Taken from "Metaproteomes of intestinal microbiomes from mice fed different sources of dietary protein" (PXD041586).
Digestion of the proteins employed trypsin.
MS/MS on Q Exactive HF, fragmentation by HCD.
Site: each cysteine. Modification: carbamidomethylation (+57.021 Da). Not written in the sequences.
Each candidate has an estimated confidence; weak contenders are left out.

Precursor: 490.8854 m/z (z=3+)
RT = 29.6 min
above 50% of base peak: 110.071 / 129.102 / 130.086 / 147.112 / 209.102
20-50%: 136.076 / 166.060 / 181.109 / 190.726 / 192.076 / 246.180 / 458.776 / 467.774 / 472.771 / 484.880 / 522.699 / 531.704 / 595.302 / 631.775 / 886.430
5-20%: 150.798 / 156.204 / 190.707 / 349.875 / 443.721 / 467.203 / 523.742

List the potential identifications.
AHTDCPGHADYVK
Confidence in the match: confident
Next best: none found

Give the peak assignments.
b2 at 209.10, imm(H) at 110.07, y1-H2O at 129.10, y1-NH3 at 130.09, y1 at 147.11, b10^2 at 531.70, y8 at 886.43, b10-H2O^2 at 522.70, prec-H2O^3 at 484.88, y11^2 at 631.78, y5 at 595.30, a2 at 181.11, imm(Y) at 136.08, y2 at 246.18, y9^2 at 523.74, y12^3 at 467.20, y8^2 at 443.72